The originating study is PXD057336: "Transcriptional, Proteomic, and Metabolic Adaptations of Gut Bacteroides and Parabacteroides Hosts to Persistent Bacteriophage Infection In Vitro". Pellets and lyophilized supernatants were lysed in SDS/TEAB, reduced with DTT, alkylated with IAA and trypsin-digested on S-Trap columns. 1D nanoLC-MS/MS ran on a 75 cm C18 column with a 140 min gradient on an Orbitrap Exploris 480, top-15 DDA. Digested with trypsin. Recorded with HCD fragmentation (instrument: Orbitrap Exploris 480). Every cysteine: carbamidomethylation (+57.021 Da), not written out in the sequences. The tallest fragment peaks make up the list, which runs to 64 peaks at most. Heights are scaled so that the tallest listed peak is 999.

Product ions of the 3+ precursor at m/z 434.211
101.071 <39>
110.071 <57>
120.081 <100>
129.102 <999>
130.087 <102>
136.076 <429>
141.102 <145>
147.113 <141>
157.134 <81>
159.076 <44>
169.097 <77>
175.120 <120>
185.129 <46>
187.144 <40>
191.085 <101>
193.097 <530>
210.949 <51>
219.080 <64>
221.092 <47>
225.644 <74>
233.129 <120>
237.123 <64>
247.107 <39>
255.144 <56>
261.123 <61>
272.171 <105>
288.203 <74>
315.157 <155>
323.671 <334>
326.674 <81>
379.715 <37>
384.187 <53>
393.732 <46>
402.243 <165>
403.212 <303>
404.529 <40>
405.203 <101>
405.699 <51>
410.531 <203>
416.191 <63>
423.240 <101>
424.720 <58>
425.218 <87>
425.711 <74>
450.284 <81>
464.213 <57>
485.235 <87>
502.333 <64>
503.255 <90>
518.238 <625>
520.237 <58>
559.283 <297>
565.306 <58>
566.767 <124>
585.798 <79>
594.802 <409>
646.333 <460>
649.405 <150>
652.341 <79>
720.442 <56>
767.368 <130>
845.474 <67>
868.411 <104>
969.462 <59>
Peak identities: 147.113 is y1 | 450.284 is y3 | 225.644 is y3^2+ | 565.306 is y4 | 652.341 is y5 | 326.674 is y5^2+ | 767.368 is y6 | 384.187 is y6^2+ | 868.411 is y7 | 969.462 is y8 | 485.235 is y8^2+ | 566.767 is y9^2+ | 410.531 is y10^3+ | 169.097 is b2 | 129.102 is y1-18 | 130.087 is y1-17 | 141.102 is a2 | 120.081 is imm F | 136.076 is imm Y
Best candidate: APYTTN(deam)SDFRK
P(correct): 99%
Modified residues: deamidation on N6
Formula: C57H85N15O20
Monoisotopic mass: 1299.6095 Da
Intensity explained: 35%
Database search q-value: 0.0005
Measured neutral mass: 1299.611 Da